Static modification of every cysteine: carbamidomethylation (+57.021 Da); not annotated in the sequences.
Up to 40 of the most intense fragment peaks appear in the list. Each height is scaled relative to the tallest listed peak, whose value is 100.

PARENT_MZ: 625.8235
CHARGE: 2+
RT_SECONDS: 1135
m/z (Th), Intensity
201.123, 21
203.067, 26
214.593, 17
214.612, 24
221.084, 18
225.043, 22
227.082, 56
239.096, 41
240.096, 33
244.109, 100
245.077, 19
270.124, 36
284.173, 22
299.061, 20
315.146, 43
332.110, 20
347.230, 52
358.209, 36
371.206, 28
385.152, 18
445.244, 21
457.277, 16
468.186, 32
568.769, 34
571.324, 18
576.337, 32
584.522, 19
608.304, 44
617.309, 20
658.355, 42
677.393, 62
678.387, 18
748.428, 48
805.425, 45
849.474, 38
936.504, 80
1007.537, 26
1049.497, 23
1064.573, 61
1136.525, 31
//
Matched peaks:
244.11 → b2
315.15 → b3
347.23 → y2
457.28 → y3-H2O
576.34 → y4
617.31 → prec-NH3^2
677.39 → y5
748.43 → y6
849.47 → y7
936.50 → y8
1007.54 → y9
1064.57 → y10
Match: WGASTATTQK(lac)K
Match probability: 80%
Next best: WGASTATTQKK(lac) (prob. 10%)
These differ only in where the modification sits.
Protein match: Apoptotic chromatin condensation inducer in the nucleus (ACIN1, Q9UKV3) | Position in protein: 851-861 | Organism: Homo sapiens | Precursor neutral mass: 1249.632 Da

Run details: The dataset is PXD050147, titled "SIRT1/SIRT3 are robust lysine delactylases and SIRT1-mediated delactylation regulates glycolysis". The analysed material came from Homo sapiens. Sample details: strain: HepG2; material: cells; health: hepatoblastoma; genotype: SIRT1 knockout; extract: lysine lactylation peptide enrichment (pan anti-Kla). Enzyme: trypsin. Measured on Q Exactive HF (HCD).